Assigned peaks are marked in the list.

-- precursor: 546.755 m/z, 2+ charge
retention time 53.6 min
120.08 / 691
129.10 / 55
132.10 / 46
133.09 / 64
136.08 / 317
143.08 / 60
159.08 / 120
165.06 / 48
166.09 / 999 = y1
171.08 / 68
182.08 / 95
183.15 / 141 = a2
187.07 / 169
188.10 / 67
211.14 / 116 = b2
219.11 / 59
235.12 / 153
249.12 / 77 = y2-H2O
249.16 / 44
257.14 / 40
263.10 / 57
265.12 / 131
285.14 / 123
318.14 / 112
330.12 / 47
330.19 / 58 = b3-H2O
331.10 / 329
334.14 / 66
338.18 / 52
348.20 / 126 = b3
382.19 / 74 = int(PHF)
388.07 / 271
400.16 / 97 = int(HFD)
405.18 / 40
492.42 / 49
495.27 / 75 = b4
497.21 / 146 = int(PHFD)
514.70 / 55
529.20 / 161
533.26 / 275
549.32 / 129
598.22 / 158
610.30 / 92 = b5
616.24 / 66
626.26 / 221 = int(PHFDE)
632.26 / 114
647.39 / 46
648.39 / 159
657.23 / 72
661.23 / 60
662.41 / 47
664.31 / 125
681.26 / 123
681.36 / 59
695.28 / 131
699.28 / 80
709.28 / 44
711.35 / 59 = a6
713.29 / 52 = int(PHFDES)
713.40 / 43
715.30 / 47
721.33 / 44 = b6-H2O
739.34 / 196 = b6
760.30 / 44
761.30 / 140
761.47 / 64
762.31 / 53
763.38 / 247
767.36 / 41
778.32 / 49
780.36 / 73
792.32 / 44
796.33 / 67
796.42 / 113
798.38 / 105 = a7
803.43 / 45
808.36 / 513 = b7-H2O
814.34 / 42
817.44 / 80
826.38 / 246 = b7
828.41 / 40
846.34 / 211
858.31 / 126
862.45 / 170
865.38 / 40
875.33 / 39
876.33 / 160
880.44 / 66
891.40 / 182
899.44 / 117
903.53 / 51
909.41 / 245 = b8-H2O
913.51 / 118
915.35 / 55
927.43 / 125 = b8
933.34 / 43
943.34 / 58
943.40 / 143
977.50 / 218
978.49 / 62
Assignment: LPHFDESTF (confidence 0.99)
Mods: none | Elemental formula: C51H69N11O16 | Calculated monoisotopic mass: 1091.4924 Da | Matched intensity: 31% | Source protein: Chromodomain-helicase-DNA-binding protein 9 (CHD9, Q3L8U1) | Position in protein: 415-423 | Residues the ladder does not order: L1-P2

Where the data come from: The sample derives from Homo sapiens. Measurement was carried out with no protease digestion. The experiment used Q Exactive as its mass spectrometer.